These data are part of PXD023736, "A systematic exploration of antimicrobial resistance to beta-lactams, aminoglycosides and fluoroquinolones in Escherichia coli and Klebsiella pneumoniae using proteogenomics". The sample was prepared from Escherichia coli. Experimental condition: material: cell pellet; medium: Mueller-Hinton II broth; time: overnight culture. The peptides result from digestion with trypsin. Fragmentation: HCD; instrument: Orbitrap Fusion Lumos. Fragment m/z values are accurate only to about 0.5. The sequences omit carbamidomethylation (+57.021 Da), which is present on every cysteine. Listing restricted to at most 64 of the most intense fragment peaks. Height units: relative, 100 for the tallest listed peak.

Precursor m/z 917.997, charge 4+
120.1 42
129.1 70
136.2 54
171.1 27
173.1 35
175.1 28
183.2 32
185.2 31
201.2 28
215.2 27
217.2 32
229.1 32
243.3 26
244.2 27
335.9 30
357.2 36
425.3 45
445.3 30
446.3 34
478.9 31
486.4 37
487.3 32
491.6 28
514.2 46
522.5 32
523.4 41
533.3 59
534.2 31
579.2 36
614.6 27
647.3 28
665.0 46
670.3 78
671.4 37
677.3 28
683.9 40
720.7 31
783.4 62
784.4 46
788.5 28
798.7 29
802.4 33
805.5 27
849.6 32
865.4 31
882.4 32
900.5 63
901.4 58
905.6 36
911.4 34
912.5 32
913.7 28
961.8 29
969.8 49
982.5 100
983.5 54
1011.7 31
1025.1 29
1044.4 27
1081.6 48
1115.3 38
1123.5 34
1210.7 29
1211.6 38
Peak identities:
* 136.2 = Imm-Y
* 175.1 = y1
* 217.2 = b2
* 335.9 = y6(2+) or b6-H2O(2+)
* 446.3 = y4
* 533.3 = y5
* 670.3 = y6
* 671.4 = y6 M+1
* 783.4 = y7
* 798.7 = y15(2+)
* 802.4 = b14(2+)
* 905.6 = y17(2+)
* 911.4 = y8
* 969.8 = y18(2+)
* 982.5 = y9
* 983.5 = y9 M+1
* 1044.4 = b9
* 1081.6 = y10
* 1115.3 = y20(2+)
* 1123.5 = b20(2+)
* 1210.7 = y11
Likeliest peptide: ESTQNKLNEIVAIYQKLTGNTLEVAQLHSTLGR, 0.99
PTMs: none
Calculated monoisotopic mass: 3667.9533 Da
Explained intensity: 38%
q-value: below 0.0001
Taxon: Escherichia coli